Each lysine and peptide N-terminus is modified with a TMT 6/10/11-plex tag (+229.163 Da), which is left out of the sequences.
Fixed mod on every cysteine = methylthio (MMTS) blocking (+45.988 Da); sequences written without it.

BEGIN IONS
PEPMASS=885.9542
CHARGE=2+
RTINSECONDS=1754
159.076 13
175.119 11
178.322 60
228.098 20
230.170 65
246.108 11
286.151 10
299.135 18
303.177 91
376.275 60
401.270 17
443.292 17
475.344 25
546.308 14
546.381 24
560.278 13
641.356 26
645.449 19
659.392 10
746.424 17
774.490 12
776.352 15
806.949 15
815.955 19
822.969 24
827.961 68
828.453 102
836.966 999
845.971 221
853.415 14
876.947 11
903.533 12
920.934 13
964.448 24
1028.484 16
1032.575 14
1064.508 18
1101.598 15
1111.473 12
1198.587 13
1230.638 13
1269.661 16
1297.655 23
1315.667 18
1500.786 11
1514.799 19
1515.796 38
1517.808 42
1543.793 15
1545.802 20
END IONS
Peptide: GRES(ph)EEEVAVK - almost certain, 99%
Precursor mass error: -1.6 ppm | Bond coverage: 8 of 10 | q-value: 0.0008 | Protein's organism: Mus musculus | Cleavage: one end was not made by the enzyme | Residues whose order the peaks leave open: G1-R2, E3-S4
Matched peaks:
p-H3PO4²⁺: 836.97
tag ion: 230.17
y1: 376.28
b4-H3PO4: 641.36
y2: 475.34
y3: 546.38
b10-H3PO4: 1297.66
y4: 645.45
b2: 443.29
b7-H3PO4: 1028.48
y8-H3PO4: 1101.60
y7: 1032.58
b9-H3PO4: 1198.59
y9-H3PO4: 1230.64
y6: 903.53
y5: 774.49
p-H2O²⁺: 876.95
internal RE: 286.15

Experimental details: The sample was prepared from Mus musculus. Sample conditions: strain: C57BL/6J; material: quadriceps muscle; extract: TiO2 phosphopeptide enrichment (acetyl-lysine flow-through); sex: female; mixed groups: young, aged, aged + Corylin, pooled reference. Proteolysis: trypsin. Data acquired on Orbitrap Fusion Lumos.